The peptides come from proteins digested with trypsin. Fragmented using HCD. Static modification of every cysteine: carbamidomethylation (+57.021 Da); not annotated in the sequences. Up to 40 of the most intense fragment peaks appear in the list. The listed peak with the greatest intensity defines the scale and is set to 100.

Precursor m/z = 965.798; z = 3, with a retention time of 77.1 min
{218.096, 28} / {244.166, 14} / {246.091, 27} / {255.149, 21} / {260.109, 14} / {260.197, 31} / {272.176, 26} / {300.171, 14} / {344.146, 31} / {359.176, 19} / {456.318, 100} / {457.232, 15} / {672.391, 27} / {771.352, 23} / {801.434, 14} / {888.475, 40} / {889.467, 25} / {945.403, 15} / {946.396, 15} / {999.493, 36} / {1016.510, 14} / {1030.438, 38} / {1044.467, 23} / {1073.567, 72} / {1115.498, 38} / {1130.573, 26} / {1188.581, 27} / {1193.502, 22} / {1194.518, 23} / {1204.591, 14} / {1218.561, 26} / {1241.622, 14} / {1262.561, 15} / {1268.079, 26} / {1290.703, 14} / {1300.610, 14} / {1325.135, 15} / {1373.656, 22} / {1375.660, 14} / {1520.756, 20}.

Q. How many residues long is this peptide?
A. 26 residues.

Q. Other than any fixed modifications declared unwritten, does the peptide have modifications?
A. Modifications to report: none.

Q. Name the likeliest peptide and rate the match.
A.
#1 WLATGGEDDVAFLFDQNQSESEPVLK (99%)

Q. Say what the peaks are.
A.
ion	m/z
y2	260.197
a2	272.176
b2	300.171
y4	456.318
y6	672.391
y7	801.434
y8	888.475
b9	945.403
y9-NH3	999.493
y9	1016.510
b10	1044.467
b11	1115.498
y10	1130.573
y11-NH3	1241.622
b12	1262.561
y12	1373.656
b13	1375.660

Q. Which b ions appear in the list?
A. b2, b9, b10, b11, b12 and b13.

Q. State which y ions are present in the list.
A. y2, y4, y6, y7, y8, y9, y10 and y12.

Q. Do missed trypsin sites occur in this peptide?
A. Missed cleavages: none.

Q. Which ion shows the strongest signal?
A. mz=456.318; ion=y4; description=the last 4 residues (PVLK), charge 1+